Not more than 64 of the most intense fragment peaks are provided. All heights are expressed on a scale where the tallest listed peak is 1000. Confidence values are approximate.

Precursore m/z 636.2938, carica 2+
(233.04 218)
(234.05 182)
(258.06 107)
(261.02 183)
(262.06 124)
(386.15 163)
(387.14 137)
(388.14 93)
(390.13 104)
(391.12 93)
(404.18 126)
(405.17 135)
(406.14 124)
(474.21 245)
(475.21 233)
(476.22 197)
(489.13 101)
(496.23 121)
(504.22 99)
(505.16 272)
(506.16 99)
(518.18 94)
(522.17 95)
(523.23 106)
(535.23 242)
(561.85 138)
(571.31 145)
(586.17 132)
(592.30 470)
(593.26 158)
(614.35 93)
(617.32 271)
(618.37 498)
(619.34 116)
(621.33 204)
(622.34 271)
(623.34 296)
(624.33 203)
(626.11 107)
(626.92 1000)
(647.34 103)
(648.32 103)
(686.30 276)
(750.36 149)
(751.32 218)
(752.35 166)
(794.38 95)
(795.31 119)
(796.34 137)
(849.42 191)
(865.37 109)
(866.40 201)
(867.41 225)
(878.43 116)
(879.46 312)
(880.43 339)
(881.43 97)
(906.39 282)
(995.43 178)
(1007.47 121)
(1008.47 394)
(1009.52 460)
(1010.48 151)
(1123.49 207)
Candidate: DSYGYDPEVVK
Match confidence: almost certain
Modified residues: none
Error: +1.0 ppm
Explained intensity: 24%
Cleavages seen: 6 of 10
Protein: Prolyl 4-hydroxylase alpha subunit Fe(2+) 2OG dioxygenase domain-containing protein (HNR31_002374, A0A7V9Z7P5)
Protein positions: 206-216
Explained peaks: [(474.21, "y_4"), (571.31, "y_5"), (686.30, "y_6"), (849.42, "y_7"), (906.39, "y_8"), (535.23, "y_9^2"), (586.17, "b_5"), (405.17, "b_4-H2O"), (1008.47, "b_9-H2O"), (626.92, "prec-H2O^2")]

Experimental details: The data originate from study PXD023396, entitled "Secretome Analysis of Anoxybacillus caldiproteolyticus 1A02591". This one is from Thermaerobacillus caldiproteolyticus. Sample conditions: strain: 1A02591; material: culture supernatant (secretome); medium: casein medium (0.3% casein, 0.2% yeast extract, artificial seawater, pH 7.5); time: 12 h growth at 55°C; extract: TCA/acetone precipitated proteins, trypsin digest; genome: JAEILW000000000. Protein cleavage by trypsin. Acquired on LTQ Orbitrap Elite with CID. Fragments were measured at unit resolution, so match them within 0.5 m/z.